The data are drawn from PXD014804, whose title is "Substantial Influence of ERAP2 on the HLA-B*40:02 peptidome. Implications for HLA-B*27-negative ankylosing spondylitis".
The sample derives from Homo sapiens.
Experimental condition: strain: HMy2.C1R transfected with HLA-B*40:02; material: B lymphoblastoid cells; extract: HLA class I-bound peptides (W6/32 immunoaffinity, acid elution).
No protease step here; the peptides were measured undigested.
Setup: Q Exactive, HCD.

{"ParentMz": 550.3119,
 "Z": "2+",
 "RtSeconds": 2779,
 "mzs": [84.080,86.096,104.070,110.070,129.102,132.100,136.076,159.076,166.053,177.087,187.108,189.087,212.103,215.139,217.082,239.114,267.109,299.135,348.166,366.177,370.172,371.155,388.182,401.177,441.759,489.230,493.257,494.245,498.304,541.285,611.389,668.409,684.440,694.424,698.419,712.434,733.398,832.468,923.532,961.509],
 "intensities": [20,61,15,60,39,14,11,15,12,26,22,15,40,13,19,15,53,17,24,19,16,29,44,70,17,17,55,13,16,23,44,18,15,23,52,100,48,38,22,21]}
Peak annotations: imm. L/I at 86.096, y2-H2O at 159.076, y2 at 177.087, internal-PNS at 299.135, y4-H2O at 370.172, y4-NH3 at 371.155, y4 at 388.182, y5 at 489.230, b4 at 498.304, b5 at 611.389, a6 at 684.440, b6-H2O at 694.424, b6 at 712.434, b8 at 923.532
ID: REVIITPNSA [very likely]
PTMs: none | Precursor mass error: +5.4 ppm | Bond coverage: 4 of 9 | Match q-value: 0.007 | Protein: Golgi reassembly-stacking protein 2 (GORASP2, Q9H8Y8) | Taxon: Homo sapiens | Precursor neutral mass: 1098.609 Da